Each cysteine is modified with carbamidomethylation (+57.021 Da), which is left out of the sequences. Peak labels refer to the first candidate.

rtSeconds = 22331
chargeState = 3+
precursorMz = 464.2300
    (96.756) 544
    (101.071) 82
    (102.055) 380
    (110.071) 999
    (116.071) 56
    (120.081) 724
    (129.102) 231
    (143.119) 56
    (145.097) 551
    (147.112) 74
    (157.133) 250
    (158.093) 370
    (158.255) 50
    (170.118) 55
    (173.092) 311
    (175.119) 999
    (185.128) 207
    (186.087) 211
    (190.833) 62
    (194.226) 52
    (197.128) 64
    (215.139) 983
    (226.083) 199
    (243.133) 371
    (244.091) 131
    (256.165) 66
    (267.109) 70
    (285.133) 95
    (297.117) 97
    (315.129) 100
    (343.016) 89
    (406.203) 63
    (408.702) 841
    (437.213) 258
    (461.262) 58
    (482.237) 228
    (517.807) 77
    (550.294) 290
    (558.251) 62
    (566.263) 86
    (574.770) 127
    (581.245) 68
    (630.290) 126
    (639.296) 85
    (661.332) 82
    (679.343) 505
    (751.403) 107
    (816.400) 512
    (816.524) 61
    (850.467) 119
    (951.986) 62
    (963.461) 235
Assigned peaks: y1 = 175.119 | y3 = 437.213 | y4 = 550.294 | y5 = 679.343 | y6 = 816.400 | y6^2 = 408.702 | y7 = 963.461 | y7^2 = 482.237 | y9^2 = 574.770 | y10^2 = 639.296 | b2 = 243.133 | y1-NH3 = 158.093 | y5-H2O = 661.332 | y9-NH3^2 = 566.263 | y10-H2O^2 = 630.290 | b5-NH3 = 558.251 | a2 = 215.139 | int NA = 186.087 | int EN-H2O = 226.083 | int EN = 244.091 | int HE = 267.109 | int FH = 285.133 | int ENA-H2O = 297.117 | int ENA = 315.129 | imm. E = 102.055 | imm. H = 110.071 | imm. F = 120.081
First choice: LENAFHEIFDR - almost certain
Molecular formula: C63H91N17O19
Calculated mass: 1389.6677 Da
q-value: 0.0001
Source protein: Calpain-3 (TRIADDRAFT_63582, B3RJS5)
Precursor neutral mass: 1389.668 Da

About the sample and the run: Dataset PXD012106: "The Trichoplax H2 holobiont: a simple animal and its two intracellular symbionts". The sample originates from Trichoplax sp. H2. Recorded for this sample: material: whole animals. Cleavage enzyme: trypsin. Run on Q Exactive, fragmented with HCD.